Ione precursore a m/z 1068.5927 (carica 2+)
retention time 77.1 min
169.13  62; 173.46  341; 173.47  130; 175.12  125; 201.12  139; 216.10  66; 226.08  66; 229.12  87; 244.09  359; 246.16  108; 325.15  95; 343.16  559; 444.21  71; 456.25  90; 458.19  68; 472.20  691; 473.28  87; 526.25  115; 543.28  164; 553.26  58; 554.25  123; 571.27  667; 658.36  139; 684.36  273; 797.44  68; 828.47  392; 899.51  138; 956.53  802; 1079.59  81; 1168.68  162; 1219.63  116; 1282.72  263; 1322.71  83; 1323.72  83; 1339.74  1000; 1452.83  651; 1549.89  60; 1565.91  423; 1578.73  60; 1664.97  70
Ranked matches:
1. DINEVIIGNVIGAGLGQNIAR (99%)
Chemical formula: C92H158N28O30
Calculated mass: 2135.1699 Da
Mass error: +0.5 ppm
Intensity explained: 89%
Backbone bonds with an ion: 15 of 20
Precursor neutral mass: 2135.171 Da
Annotation: y1 (175.12); a2 (201.12); internal NE-CO (216.10); internal NE-H2O (226.08); b2 (229.12); internal NE (244.09); y2 (246.16); b3-H2O (325.15); b3 (343.16); a4 (444.21); internal INEV (456.25); b4 (472.20); y4 (473.28); a5 (543.28); b5-H2O (553.26); b5-NH3 (554.25); b5 (571.27); y6 (658.36); b6 (684.36); b7 (797.44); y8 (828.47); y9 (899.51); y10 (956.53); y12 (1168.68); y13 (1282.72); y14-NH3 (1322.71); y14-NH3 isotope (1323.72); y14 (1339.74); y15 (1452.83); y16 (1565.91); y17 (1664.97)

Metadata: Experimental condition: organism: mouse gut microbiome with Escherichia coli spike-in; material: feces peptides spiked with E. coli peptides; treatment: 13C-labeled E. coli peptide spike-in; dose: 2 atom% 13C. The digestion used trypsin. The measurements used Orbitrap Fusion as the mass spectrometer and HCD for fragmentation.